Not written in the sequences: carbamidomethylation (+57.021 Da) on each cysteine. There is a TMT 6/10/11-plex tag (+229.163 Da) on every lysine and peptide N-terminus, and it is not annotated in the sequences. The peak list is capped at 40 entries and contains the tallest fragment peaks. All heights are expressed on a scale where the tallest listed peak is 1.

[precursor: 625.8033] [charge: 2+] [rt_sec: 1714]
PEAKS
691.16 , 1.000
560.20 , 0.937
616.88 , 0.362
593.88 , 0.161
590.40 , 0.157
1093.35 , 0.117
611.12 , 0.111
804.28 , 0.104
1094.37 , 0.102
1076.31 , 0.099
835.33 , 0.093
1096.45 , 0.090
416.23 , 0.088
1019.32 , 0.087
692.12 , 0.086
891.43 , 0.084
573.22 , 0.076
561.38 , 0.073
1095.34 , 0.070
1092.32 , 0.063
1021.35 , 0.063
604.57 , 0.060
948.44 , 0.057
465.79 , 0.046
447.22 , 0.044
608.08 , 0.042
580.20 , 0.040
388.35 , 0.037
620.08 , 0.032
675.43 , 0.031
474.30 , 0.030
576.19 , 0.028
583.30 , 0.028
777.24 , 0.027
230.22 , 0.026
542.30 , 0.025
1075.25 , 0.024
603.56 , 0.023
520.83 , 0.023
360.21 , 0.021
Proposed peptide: GECDISGAGR (0.99)
Modified residues: only the fixed ones; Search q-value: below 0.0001; Species: Mus musculus
Ion assignments: 360.21 (y4); 388.35 (a2); 416.23 (b2); 447.22 (y5); 542.30 (y6-H2O); 560.20 (y6); 561.38 (y6 isotope); 576.19 (b3); 616.88 (precursor-H2O++); 675.43 (y7); 691.16 (b4); 692.12 (b4 isotope); 804.28 (b5); 835.33 (y8); 891.43 (b6); 948.44 (b7); 1019.32 (b8); 1076.31 (b9)

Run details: Source species: Mus musculus. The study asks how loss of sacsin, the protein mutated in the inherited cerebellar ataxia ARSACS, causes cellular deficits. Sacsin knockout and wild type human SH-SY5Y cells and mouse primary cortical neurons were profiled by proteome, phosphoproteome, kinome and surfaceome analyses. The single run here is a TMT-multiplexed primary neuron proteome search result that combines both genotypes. Proteins were cut into peptides with trypsin. Fragmented using CID. Fragments were measured at unit resolution, so match them within 0.5 m/z.